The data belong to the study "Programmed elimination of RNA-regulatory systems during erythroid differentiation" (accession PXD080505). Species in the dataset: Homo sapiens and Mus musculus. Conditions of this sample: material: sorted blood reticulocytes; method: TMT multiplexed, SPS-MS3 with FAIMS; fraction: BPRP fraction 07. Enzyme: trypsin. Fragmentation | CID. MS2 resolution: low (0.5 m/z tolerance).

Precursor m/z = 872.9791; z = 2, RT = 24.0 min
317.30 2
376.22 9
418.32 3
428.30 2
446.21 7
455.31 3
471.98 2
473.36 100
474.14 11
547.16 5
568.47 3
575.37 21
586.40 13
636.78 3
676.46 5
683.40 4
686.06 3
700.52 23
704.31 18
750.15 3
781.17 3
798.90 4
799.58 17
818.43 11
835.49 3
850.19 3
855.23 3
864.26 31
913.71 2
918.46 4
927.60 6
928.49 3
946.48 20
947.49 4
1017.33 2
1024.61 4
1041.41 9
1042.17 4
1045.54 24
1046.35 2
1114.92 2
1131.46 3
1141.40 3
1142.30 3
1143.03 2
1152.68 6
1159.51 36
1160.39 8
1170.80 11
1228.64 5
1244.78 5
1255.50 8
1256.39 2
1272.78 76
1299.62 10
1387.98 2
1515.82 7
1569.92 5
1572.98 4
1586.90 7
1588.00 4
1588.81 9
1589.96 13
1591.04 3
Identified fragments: y1+ +K(+229.16) at 376.22, y2+ +P at 473.36, y3+ +L at 586.40, y4+ +N at 700.52, y5+ +V at 799.58, y6+ +Q at 927.60, y7+ +N at 1041.41, y8+ +E at 1170.80, y9+ +E at 1299.62, b1+ +(+229.16)-S at 317.30, b2+ +E at 446.21, b3+ +E at 575.37, b4+ +E at 704.31, b5+ +N at 818.43, b6+ +Q at 946.48, b7+ +V at 1045.54, b8+ +N at 1159.51, b9+ +L at 1272.78, y2-H2O+ at 455.31, y3-H2O+ at 568.47, y4-NH3+ at 683.40, y7-NH3+ at 1024.61, y8-H2O+ at 1152.68, b2-H2O+ at 428.30, b9-NH3+ at 1255.50, a2+ at 418.32, a4+ at 676.46, a6+ at 918.46, precursor-H2O++ at 864.26, b6+ isotope at 947.49, b7+ isotope at 1046.35, b8+ isotope at 1160.39, b9-NH3+ isotope at 1256.39
Possible sequences:
1) (+229.16)-SEEENQVNLPK(+229.16) [0.99]
PTMs: a TMT 6/10/11-plex tag on the N-terminus and a TMT 6/10/11-plex tag on K11; Chemical formula: C69[13C]8H127N17[15N]2O26; Cleavages seen: 10 of 10; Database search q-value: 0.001; Protein match: GTP cyclohydrolase 1 (Gch1, Q05915); Location: 51-61; Observed mass: 1743.944 Da